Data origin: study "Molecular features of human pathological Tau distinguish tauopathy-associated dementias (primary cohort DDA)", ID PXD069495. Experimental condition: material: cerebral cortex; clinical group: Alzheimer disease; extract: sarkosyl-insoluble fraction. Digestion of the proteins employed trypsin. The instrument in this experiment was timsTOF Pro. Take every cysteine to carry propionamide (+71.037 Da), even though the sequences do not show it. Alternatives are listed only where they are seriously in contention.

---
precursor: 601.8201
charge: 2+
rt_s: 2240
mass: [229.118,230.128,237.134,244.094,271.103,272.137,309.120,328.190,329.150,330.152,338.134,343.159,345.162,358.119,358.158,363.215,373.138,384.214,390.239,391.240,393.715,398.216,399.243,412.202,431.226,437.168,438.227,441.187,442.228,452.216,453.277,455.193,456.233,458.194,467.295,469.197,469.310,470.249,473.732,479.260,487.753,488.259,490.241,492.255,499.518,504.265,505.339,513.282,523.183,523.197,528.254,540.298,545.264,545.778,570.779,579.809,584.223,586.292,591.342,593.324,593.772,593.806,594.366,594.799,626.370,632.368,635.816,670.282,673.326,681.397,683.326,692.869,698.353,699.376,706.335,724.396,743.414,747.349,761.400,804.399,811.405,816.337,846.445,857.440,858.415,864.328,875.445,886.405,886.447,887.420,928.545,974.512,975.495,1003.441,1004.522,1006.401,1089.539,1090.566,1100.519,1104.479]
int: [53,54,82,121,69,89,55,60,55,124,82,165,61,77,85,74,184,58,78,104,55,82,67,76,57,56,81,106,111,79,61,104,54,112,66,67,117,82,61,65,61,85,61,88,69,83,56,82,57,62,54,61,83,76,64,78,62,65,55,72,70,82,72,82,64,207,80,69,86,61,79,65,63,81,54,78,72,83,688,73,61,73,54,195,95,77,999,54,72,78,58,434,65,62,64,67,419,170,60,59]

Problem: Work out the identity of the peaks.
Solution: 390.239 is y3, 632.368 is y5, 761.400 is y6, 875.445 is y7, 438.227 is y7++, 974.512 is y8, 1089.539 is y9, 229.118 is b2, 328.190 is b3, 442.228 is b4, 857.440 is y7-H2O, 858.415 is y7-NH3, 343.159 is int. VNE, 358.158 is int. ELD, 373.138 is int. NEE

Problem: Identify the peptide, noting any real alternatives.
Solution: LDVNEELDKK (confidence 99%)

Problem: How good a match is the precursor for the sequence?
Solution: Calculated m/z: 601.8168; error: +5.5 ppm.

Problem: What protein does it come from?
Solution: Platelet-activating factor acetylhydrolase IB subunit beta (PAFAH1B1, P43034), residues 37 to 46.

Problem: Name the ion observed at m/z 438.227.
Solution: The ion at m/z 438.227 is y7++, corresponding to the last 7 residues (NEELDKK), charge 2+.

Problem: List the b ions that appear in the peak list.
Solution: b2, b3 and b4.